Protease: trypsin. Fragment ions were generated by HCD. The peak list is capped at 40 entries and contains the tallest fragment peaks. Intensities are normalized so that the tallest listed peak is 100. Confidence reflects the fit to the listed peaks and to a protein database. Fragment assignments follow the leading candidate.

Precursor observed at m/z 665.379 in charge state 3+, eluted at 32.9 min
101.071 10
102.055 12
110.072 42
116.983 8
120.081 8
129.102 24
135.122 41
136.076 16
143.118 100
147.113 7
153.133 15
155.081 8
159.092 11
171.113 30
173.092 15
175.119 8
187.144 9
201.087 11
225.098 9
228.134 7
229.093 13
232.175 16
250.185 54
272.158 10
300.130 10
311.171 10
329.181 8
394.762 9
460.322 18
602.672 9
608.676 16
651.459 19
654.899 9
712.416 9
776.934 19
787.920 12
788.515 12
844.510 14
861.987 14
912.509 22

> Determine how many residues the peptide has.
A total of 18 residues.

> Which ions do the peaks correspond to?
153.13 y1 +K[Label:13C(6)]; 250.19 y2 +P; 460.32 y4 +PL; 651.46 y6 +GK[Label:13C(6)]; 788.52 y7 +H; 394.76 y7^2; 654.90 y11^2; 712.42 y12^2 +D; 776.93 y13^2 +E; 861.99 y15^2 +GI; 912.51 y16^2 +T; 608.68 y16^3; 171.11 b2 +GI; 272.16 b3 +T; 329.18 b4 +G; 135.12 y1-18; 232.18 y2-18; 311.17 b4-18; 143.12 a2; 173.09 internal-EA-28; 201.09 internal-EA; 102.06 Imm-E; 110.07 Imm-H; 159.09 Imm-W

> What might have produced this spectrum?
GITGIEDK[Label:13C(6)]EAWHGK[Label:13C(6)]PLPK[Label:13C(6)], 0.99